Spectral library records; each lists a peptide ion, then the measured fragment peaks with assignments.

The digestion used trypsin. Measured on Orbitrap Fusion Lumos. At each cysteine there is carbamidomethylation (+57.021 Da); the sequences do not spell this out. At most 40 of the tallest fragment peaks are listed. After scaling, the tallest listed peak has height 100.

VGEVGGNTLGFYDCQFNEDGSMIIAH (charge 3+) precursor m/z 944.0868
* 156.077 -> 63 y1,
* 178.276 -> 44,
* 227.114 -> 70 y2,
* 276.064 -> 19 int. DC,
* 279.097 -> 14 int. YD,
* 286.139 -> 51 b3,
* 289.096 -> 26 int. CQ,
* 340.198 -> 68 y3,
* 357.213 -> 14 a4,
* 385.208 -> 17 b4,
* 404.123 -> 15 int. DCQ,
* 439.128 -> 13 int. YDC,
* 453.282 -> 28 y4,
* 483.187 -> 15 int. GFYD,
* 584.322 -> 14 y5,
* 697.315 -> 14 b8-NH3,
* 714.342 -> 13 b8,
* 728.375 -> 59 y7,
* 771.276 -> 13,
* 809.415 -> 25 b9-H2O,
* 810.399 -> 28 b9-NH3,
* 827.426 -> 31 b9,
* 843.402 -> 85 y8,
* 866.437 -> 12 b10-H2O,
* 884.447 -> 17 b10,
* 954.434 -> 21 y9-H2O,
* 972.445 -> 54 y9,
* 1013.504 -> 21 b11-H2O,
* 1014.493 -> 22 b11-NH3,
* 1031.514 -> 35 b11,
* 1069.464 -> 18 y10-NH3,
* 1079.636 -> 11,
* 1086.488 -> 100 y10,
* 1194.578 -> 13 b12,
* 1208.678 -> 14,
* 1216.533 -> 14 y11-NH3,
* 1233.556 -> 77 y11,
* 1309.604 -> 18 b13,
* 1344.589 -> 13 y12-NH3,
* 1361.614 -> 13 y12
Match confidence: 0.99